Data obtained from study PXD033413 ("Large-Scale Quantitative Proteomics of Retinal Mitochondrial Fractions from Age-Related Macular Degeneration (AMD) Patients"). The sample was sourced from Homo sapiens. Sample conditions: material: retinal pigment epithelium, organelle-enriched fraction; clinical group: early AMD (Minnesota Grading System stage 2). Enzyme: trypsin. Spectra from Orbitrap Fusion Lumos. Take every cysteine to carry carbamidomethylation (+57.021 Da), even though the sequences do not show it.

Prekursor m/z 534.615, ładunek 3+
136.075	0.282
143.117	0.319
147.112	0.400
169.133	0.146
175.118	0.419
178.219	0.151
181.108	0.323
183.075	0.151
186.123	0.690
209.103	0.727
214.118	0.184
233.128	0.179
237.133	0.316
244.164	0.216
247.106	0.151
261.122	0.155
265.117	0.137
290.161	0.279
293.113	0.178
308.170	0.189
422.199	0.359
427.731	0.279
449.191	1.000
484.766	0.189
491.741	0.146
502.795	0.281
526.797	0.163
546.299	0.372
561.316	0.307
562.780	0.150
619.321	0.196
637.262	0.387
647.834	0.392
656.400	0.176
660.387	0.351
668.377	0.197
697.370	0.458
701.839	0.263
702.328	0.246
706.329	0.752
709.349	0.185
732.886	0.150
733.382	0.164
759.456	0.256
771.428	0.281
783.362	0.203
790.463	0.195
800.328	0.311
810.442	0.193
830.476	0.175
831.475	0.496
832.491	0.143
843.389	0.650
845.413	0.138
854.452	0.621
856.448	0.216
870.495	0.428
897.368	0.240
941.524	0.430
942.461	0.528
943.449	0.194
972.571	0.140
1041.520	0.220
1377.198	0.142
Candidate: HAVGPVVVHCSAGVGR - almost certain
Modifications: only the fixed ones
Monoisotopic mass: 1600.8256 Da
Explained intensity: 38%
Bonds covered: 10 of 15
Precursor neutral mass: 1600.823 Da
Annotation: 175.12: y1 | 181.11: a2 | 209.10: b2 | 214.12: int GVG | 290.16: b3-H2O | 308.17: b3 | 422.20: y8++ | 546.30: y6 | 561.32: b6 | 619.32: y12++ | 647.83: y13++ | 660.39: b7 | 697.37: y14++ | 706.33: y7 | 732.89: y15++ | 733.38: y15++ isotope | 759.46: b8 | 843.39: y8 | 942.46: y9 | 1041.52: y10